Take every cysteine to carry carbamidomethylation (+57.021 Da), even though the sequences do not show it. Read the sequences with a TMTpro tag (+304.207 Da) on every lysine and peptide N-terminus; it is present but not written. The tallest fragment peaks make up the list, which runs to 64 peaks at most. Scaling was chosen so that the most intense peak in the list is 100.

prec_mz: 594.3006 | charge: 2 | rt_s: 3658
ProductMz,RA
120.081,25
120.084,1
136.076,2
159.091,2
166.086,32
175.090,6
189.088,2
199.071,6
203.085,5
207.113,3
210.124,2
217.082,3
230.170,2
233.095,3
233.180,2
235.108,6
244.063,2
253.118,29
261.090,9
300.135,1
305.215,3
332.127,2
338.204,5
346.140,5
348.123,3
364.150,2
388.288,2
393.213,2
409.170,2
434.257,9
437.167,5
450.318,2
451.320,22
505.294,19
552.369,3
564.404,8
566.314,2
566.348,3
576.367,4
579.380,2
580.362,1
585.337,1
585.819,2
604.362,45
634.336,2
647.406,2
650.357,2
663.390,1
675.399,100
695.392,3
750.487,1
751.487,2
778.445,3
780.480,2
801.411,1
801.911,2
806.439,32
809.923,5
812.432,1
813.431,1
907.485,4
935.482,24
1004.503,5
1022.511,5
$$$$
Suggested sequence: EAVAMESF (almost certain)
Chemical formula: C46[13C]7H83N9[15N]2O17S; Mass error: +0.2 ppm; Matched intensity: 79%; Backbone bonds with an ion: 7 of 7; Organism: Mus musculus; Peptide ends: one end was not made by the enzyme
Assigned peaks:
  120.081 imm. F
  166.086 y1
  175.090 int(AM-CO)
  189.088 int(ES-CO)
  199.071 int(ES-H2O)
  203.085 int(AM)
  217.082 int(ES)
  233.095 int(ME-CO)
  235.108 y2-H2O
  253.118 y2
  261.090 int(ME)
  305.215 tag ion
  332.127 int(AME)
  348.123 int(MES)
  364.150 y3-H2O
  434.257 b1
  505.294 b2
  576.367 a3
  604.362 b3
  647.406 a4
  675.399 b4
  778.445 a5
  806.439 b5
  907.485 a6
  935.482 b6
  1004.503 b7-H2O
  1022.511 b7

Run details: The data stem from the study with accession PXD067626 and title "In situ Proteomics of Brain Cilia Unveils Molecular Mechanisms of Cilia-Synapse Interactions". This sample is of Mus musculus origin. Sample details: extract: streptavidin-enriched biotinylated proteins; fraction: fraction 2. Enzymatic digestion was performed using trypsin. Fragmentation method: HCD.